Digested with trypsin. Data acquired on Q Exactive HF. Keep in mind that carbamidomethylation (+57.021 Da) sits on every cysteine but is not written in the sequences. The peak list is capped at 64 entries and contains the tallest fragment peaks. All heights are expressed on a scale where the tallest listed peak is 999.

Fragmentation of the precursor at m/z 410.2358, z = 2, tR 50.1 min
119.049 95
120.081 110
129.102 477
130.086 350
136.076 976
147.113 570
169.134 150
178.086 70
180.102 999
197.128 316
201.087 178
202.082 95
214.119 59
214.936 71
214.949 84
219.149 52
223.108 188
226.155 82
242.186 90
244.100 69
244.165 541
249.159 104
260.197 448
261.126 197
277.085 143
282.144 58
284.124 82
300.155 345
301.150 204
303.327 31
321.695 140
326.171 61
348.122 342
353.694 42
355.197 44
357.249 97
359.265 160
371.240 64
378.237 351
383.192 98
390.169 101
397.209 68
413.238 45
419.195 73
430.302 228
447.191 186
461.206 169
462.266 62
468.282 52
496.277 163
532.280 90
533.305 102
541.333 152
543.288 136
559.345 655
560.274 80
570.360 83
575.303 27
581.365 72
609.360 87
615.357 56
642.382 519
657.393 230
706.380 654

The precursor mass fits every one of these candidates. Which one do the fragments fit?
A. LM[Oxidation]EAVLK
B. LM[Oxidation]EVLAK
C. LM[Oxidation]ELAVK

Answer: A

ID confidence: 0.99
Assigned peaks: 129.10 is y1-H2O | 130.09 is y1-NH3 | 147.11 is y1 | 197.13 is b2-CH4SO | 242.19 is y2-H2O | 260.20 is y2 | 261.13 is b2 | 282.14 is int(EAV-H2O) | 300.16 is int(EAV) | 321.70 is y6-CH4SO^2 | 326.17 is b3-CH4SO | 348.12 is int(M[Oxidation]EA) | 353.69 is y6^2 | 359.27 is y3 | 378.24 is precursor-CH4SO^2 | 390.17 is b3 | 397.21 is b4-CH4SO | 413.24 is int(EAVL) | 430.30 is y4 | 447.19 is int(M[Oxidation]EAV) | 461.21 is b4 | 496.28 is b5-CH4SO | 532.28 is a5 | 541.33 is y5-H2O | 559.35 is y5 | 560.27 is b5 | 609.36 is b6-CH4SO | 642.38 is y6-CH4SO | 706.38 is y6